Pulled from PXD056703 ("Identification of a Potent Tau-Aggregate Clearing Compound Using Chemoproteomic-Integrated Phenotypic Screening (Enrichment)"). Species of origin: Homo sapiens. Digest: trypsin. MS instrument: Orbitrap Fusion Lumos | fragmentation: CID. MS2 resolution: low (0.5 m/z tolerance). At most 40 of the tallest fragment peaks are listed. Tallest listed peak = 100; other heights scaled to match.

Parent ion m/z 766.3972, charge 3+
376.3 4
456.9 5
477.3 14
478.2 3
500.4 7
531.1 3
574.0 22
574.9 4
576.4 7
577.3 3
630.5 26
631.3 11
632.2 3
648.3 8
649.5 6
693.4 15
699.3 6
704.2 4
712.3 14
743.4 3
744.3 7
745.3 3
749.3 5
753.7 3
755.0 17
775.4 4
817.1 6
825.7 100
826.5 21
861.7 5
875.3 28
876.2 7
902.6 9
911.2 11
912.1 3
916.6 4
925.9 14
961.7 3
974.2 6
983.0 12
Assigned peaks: y1+ +K(+229.16) at 376.3 | y2+ +T at 477.3 | y5+ +AQV at 775.4 | y7++ +SH at 500.4 | y8++ +F at 574.0 | y9++ +I at 630.5 | y10++ +Y at 712.3 | y12++ +LN at 825.7 | y14++ +TV at 925.9 | y15++ +N at 983.0 | b6+ at 648.3 | b12++ at 693.4 | b16++ at 911.2 | b17++ +T at 961.7 | b5-H2O+ at 531.1 | b7-H2O+ at 743.4 | b7-NH3+ at 744.3 | b8+ or y13++ at 875.3 | y2+ isotope at 478.2 | b7-NH3+ isotope at 745.3
Possible sequences: {"SDMNTVLNYIFSHAQVTK(+229.16)": "near certain, 99%"}
Modified residues: a TMT 6/10/11-plex tag on K18
Formula: C99[13C]4H162N25[15N]O31S
Monoisotopic mass: 2296.1725 Da
Intensity explained: 69%
Protein: Acetyl-CoA carboxylase 1 (ACACA, Q13085)
Position in protein: 1019-1036
Taxon: Homo sapiens
Order not fixed by the main ion series: S1-M3, T5-V6, L7-N8, A14-V16